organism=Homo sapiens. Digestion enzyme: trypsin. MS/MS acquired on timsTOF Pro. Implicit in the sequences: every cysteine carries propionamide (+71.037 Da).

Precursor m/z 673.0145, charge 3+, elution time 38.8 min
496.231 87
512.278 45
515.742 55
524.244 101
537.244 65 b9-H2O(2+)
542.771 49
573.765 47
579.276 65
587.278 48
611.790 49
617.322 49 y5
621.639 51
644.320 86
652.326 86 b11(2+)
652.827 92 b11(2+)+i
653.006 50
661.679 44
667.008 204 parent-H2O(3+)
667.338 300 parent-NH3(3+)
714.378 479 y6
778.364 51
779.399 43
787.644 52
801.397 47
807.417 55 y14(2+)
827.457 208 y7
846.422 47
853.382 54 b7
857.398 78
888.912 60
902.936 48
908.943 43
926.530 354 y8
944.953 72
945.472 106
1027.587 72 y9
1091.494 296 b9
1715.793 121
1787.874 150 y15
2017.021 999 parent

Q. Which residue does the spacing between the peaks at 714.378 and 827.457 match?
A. The residue matching the gap of 113.079 is leucine or isoleucine (L/I), residue mass 113.084.

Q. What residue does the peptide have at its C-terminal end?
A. R, that is, arginine.

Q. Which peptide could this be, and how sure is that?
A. KTCAYTNHTVLPEALER
Reliability: confident, 99%

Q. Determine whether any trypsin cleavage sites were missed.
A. missed=1; after K1.

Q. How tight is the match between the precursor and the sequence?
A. Theoretical m/z = 673.0106, thus error = +5.8 ppm.

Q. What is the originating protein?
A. Glycogen phosphorylase, brain form (PYGB, P11216), residues 371 to 387; number of other genes with the same peptide: 1.

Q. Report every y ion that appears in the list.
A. y5, y6, y7, y8, y9, y14 and y15.